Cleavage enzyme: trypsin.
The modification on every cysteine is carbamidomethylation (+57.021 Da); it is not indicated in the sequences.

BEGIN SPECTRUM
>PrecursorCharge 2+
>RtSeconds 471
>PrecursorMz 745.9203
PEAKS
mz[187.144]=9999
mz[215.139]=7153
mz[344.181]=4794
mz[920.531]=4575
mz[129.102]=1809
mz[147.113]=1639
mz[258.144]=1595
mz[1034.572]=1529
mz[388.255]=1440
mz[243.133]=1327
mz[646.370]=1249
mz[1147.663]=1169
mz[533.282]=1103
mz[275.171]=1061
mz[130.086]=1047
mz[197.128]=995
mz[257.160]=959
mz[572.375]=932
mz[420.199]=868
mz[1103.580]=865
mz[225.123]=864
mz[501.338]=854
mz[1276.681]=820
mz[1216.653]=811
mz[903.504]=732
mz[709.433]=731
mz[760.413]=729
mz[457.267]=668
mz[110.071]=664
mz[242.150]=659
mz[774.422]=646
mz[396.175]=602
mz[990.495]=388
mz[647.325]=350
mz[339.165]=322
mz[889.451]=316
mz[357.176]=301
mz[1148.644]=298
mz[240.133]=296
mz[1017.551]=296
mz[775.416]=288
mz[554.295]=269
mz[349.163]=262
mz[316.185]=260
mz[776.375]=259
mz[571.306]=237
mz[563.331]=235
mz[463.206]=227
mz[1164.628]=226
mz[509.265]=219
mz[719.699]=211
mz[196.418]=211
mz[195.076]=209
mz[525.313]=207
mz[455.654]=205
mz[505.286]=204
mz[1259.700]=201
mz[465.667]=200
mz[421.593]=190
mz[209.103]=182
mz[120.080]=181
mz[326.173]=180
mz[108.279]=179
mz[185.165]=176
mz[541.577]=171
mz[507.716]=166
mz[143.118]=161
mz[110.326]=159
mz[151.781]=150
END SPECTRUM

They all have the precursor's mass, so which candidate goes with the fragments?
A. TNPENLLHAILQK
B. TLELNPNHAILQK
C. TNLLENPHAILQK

B = TLELNPNHAILQK. Compare the matched b and y ions: 9 for A, 17 for B and 11 for C.

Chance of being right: 99%
Peak labels: 110.07 immonium H | 129.10 y1-H2O | 130.09 y1-NH3 | 147.11 y1 | 187.14 a2 | 197.13 b2-H2O | 209.10 int HA | 215.14 b2 | 225.12 int LE-H2O | 242.15 int LQ | 243.13 int LE | 257.16 y2-H2O | 258.14 y2-NH3 | 275.17 y2 | 316.19 a3 | 326.17 b3-H2O | 339.17 int ELN-H2O | 344.18 b3 | 349.16 int PNH | 357.18 int ELN | 388.26 y3 | 420.20 int PNHA | 457.27 b4 | 463.21 int NPNH | 501.34 y4 | 533.28 int PNHAI | 571.31 b5 | 572.38 y5 | 646.37 int PNHAIL | 709.43 y6 | 903.50 y8-NH3 | 920.53 y8 | 990.50 b9 | 1017.55 y9-NH3 | 1034.57 y9 | 1103.58 b10 | 1147.66 y10 | 1216.65 b11 | 1276.68 y11